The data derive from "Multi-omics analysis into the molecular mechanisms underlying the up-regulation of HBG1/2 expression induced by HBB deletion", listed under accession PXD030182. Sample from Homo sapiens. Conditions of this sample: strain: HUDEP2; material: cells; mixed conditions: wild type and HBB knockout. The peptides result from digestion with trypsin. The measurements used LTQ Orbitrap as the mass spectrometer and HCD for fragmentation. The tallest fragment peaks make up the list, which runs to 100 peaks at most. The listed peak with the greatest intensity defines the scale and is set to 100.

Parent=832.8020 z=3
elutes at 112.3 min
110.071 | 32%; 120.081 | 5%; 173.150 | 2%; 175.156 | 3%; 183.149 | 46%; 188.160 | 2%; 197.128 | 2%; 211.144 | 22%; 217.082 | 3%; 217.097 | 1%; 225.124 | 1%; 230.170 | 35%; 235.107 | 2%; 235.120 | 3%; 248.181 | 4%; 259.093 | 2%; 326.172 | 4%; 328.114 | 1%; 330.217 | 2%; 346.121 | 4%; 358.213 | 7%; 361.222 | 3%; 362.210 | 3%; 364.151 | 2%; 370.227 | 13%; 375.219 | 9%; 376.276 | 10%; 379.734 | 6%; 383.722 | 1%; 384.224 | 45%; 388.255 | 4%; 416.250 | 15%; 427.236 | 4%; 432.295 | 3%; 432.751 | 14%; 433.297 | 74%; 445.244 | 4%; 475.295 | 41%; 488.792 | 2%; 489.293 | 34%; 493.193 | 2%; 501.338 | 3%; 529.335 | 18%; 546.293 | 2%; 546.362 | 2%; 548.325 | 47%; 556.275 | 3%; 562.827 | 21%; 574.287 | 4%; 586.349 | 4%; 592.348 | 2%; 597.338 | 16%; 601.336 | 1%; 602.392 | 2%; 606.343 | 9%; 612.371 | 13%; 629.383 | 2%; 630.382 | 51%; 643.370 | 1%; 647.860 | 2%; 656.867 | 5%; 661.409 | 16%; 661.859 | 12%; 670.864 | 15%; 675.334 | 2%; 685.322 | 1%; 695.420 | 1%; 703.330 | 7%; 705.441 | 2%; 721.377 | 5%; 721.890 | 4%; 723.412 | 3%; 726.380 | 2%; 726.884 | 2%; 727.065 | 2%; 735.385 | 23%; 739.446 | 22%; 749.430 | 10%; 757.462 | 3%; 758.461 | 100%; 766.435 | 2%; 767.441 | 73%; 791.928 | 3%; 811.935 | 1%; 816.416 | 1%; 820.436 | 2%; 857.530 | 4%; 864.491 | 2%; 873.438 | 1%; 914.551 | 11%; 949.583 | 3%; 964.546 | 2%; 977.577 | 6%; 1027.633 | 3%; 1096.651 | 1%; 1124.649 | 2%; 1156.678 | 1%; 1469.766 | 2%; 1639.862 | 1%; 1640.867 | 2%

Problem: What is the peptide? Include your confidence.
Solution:
1. (+229.16)-WITHPLFSEELGVPIDGK(+229.16), 99%

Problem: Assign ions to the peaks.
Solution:
| m/z | ion |
|---|---|
| 110.07 | imm(H) |
| 120.08 | imm(F) |
| 183.15 | internal PL-CO |
| 197.13 | internal VP |
| 211.14 | internal PL |
| 217.08 | internal SE |
| 217.10 | internal FS-H2O |
| 230.17 | cleaved tag |
| 235.11 | internal FS |
| 235.12 | internal HP |
| 259.09 | internal EE |
| 326.17 | internal PID |
| 358.21 | internal PLF |
| 364.15 | internal FSE |
| 375.22 | b4-H2O++ |
| 376.28 | y1 |
| 379.73 | y5++ |
| 384.22 | b4++ |
| 388.26 | a1 |
| 416.25 | b1 |
| 432.75 | b5++ |
| 433.30 | y2 |
| 445.24 | internal PLFS |
| 489.29 | b6++ |
| 493.19 | internal FSEE |
| 501.34 | a2 |
| 529.34 | b2 |
| 548.33 | y3 |
| 562.83 | b7++ |
| 574.29 | internal PLFSE |
| 597.34 | b8-H2O++ |
| 602.39 | a3 |
| 606.34 | b8++ |
| 612.37 | b3-H2O |
| 630.38 | b3 |
| 643.37 | y10++ |
| 661.41 | y4 |
| 661.86 | b9-H2O++ |
| 670.86 | b9++ |
| 703.33 | internal PLFSEE |
| 726.38 | b10-H2O++ |
| 726.88 | b10-H2O++ isotope |
| 735.39 | b10++ |
| 739.45 | a4 |
| 749.43 | b4-H2O |
| 758.46 | y5 |
| 767.44 | b4 |
| 791.93 | b11++ |
| 820.44 | b12++ |
| 857.53 | y6 |
| 864.49 | b5 |
| 914.55 | y7 |
| 949.58 | a6 |
| 977.58 | b6 |
| 1027.63 | y8 |
| 1096.65 | a7 |
| 1124.65 | b7 |
| 1156.68 | y9 |
| 1469.77 | b10 |
| 1639.86 | b12 |
| 1640.87 | b12 isotope |